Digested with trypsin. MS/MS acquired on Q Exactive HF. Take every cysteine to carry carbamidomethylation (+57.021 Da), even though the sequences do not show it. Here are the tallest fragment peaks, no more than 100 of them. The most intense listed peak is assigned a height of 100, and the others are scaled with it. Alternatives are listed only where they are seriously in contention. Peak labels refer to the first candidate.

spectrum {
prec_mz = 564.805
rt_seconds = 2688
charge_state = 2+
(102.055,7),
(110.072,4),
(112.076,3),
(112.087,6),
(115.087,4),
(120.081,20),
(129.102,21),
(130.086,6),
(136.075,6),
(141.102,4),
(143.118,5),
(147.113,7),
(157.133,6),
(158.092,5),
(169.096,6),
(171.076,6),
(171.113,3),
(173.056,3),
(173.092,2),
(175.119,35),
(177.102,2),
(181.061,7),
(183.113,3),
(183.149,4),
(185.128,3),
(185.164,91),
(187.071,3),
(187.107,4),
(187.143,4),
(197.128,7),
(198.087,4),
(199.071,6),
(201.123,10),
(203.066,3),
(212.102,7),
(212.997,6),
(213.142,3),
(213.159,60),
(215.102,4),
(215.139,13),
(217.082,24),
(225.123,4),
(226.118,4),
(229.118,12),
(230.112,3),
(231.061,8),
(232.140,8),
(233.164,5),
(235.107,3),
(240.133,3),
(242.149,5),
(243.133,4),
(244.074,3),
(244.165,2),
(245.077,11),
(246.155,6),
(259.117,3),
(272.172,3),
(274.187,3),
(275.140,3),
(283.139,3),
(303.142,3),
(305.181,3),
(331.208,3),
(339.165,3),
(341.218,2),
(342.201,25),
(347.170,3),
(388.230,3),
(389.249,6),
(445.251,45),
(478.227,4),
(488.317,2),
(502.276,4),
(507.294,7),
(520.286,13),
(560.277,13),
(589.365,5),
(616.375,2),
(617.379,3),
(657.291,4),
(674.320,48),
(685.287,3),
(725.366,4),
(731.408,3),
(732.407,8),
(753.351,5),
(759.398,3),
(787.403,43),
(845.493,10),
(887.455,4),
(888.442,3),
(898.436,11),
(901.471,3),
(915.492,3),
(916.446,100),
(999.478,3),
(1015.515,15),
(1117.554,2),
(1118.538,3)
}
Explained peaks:
175.119 → y1
232.140 → y2
331.208 → y3
388.230 → y4
445.251 → y5
560.277 → y6
674.320 → y7
787.403 → y8
916.446 → y9
1015.515 → y10
213.159 → b2
342.201 → b3
158.092 → y1-NH3
657.291 → y7-NH3
898.436 → y9-H2O
185.164 → a2
173.056 → int DG
201.123 → int VE-CO
215.139 → int EL-CO
225.123 → int EL-H2O
229.118 → int VE
243.133 → int EL
102.055 → immonium E
112.087 → immonium R-NH3
Best hit: IVELNDGGVGR
Estimated confidence: confident
Modified residues: none; Elemental formula: C47H81N15O17; Bonds covered: 10 of 10; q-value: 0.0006; Precursor neutral mass: 1127.595 Da; Stretches of unproven order: none